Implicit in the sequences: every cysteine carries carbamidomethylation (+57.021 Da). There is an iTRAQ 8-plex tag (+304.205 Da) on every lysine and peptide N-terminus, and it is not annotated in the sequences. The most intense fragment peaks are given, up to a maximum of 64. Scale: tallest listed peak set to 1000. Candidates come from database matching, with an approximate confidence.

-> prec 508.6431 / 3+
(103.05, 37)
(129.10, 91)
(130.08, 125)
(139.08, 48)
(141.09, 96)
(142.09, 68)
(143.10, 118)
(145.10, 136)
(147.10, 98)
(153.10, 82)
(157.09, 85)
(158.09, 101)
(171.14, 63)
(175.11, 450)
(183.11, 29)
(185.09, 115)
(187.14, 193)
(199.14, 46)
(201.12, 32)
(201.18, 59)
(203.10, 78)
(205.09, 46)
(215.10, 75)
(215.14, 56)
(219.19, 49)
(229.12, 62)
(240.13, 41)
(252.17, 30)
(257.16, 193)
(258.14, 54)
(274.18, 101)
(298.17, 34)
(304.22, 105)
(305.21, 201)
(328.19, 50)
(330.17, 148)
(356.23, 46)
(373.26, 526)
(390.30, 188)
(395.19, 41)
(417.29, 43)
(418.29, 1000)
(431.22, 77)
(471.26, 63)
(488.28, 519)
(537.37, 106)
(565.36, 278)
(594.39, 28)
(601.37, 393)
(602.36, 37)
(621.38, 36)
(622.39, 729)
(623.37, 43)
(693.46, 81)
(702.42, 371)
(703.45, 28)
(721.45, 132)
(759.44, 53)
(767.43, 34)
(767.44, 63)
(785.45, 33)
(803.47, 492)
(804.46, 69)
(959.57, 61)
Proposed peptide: LFGVTTLDVVR
Chance of being right: 99%
Also possible: none close
Chemical formula: C63[13C]7H118N17[15N]O19 | Precursor error: +3.2 ppm | Intensity explained: 65% | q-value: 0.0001 | Measured neutral mass: 1522.907 Da | Residues whose order the peaks leave open: V10-R11
What each peak is: 199.14 is VV internal | 240.13 is GVT-H2O internal | 257.16 is y2-NH3 | 258.14 is GVT internal | 274.18 is y2 | 328.19 is LDV internal | 330.17 is TLD internal | 356.23 is y3-NH3 | 373.26 is y3 | 390.30 is a1 | 418.29 is b1 | 431.22 is TTLD internal | 471.26 is y4-NH3 | 488.28 is y4 | 537.37 is a2 | 565.36 is b2 | 594.39 is a3 | 601.37 is y5 | 622.39 is b3 | 693.46 is a4 | 702.42 is y6 | 703.45 is b4-H2O | 721.45 is b4 | 785.45 is y7-H2O | 803.47 is y7 | 959.57 is y9

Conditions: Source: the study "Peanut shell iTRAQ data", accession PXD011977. The sample was sourced from Arachis hypogaea. Recorded for this sample: run type: fraction series; material: shell; extract: high-pH reversed-phase peptide fraction; itraq channels: mixed treatment conditions. Protease for the digest: trypsin. Instrument of acquisition: TripleTOF 5600.